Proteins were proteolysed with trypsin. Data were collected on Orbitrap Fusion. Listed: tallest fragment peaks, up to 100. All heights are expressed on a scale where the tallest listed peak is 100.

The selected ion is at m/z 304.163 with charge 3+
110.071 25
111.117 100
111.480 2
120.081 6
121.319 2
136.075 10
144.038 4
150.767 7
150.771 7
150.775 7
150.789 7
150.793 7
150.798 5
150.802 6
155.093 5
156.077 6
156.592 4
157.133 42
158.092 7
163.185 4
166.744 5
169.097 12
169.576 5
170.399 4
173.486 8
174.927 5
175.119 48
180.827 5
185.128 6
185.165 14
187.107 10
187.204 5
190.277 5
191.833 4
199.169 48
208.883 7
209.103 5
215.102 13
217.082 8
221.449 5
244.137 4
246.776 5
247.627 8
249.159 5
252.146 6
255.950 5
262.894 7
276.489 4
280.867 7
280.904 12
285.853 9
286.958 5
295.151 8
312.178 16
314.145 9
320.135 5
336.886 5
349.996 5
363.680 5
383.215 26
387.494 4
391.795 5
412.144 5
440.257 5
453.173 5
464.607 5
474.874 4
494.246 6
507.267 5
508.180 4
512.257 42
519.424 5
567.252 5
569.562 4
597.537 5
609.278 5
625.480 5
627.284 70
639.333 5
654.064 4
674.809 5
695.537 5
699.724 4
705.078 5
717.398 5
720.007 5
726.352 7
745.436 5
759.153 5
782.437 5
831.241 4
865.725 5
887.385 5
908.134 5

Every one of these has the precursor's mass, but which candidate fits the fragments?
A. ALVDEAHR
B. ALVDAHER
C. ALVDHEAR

Option A: ALVDEAHR. Matched b and y ion counts: 10 for A, 7 for B and 7 for C.

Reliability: 99%
Ions assigned:
110.071 → immonium H
156.592 → y2²⁺
157.133 → a2
158.092 → y1-NH3
175.119 → y1
185.128 → b2
247.627 → y4-H2O²⁺
295.151 → y2-NH3
312.178 → y2
314.145 → y5²⁺
363.680 → y6²⁺
383.215 → y3
453.173 → int. DEAH
494.246 → y4-H2O
512.257 → y4
609.278 → y5-H2O
627.284 → y5
726.352 → y6